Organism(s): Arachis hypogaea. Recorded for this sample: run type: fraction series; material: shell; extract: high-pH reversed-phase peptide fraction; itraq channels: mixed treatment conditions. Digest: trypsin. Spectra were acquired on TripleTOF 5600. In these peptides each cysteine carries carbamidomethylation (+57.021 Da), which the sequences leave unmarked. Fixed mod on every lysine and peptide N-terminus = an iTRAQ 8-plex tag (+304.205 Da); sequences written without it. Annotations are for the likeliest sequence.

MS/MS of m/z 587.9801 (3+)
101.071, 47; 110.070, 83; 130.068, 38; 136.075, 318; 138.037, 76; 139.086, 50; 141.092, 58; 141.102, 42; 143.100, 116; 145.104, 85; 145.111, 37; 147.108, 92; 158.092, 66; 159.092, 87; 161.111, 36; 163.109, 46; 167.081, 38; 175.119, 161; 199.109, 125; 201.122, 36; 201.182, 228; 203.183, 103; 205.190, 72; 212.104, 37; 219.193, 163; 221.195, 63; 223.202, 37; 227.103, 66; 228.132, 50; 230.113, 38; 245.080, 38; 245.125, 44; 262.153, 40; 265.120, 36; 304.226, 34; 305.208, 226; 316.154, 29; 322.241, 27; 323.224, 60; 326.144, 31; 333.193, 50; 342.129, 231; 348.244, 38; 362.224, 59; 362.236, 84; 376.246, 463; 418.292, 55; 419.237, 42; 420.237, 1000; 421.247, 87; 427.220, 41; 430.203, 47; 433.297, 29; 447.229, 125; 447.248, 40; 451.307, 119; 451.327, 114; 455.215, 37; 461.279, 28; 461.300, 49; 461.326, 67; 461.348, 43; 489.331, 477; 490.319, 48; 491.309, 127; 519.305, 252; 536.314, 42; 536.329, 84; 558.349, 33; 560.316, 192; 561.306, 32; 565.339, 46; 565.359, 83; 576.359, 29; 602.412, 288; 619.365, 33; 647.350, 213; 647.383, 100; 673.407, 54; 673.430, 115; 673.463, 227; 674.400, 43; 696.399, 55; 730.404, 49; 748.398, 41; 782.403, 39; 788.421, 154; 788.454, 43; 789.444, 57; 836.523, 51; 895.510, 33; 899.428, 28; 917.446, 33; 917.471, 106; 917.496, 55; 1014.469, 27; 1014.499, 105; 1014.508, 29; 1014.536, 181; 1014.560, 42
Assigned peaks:
- imm Q, 101.071
- y(1)-NH3, 158.092
- y(1), 175.119
- y(2)-NH3, 245.125
- y(2), 262.153
- y(3), 333.193
- int(PED), 342.129
- b(1), 420.237
- y(4)-NH3, 430.203
- y(4), 447.229
- int(PEDI), 455.215
- a(2), 491.309
- b(2), 519.305
- y(5), 560.316
- a(3), 619.365
- y(6), 673.407
- b(4)-H2O, 730.404
- y(7), 788.421
- y(8), 917.471
- y(9), 1014.508
Proposed sequence: DVQTPEDILNASR (0.99)
PTMs: only the fixed ones
Molecular formula: C67[13C]7H124N21[15N]O27
Monoisotopic mass: 1760.9211 Da
Backbone bonds with an ion: 11 of 12
Neutral mass: 1760.918 Da
Order not fixed by the main ion series: Q3-T4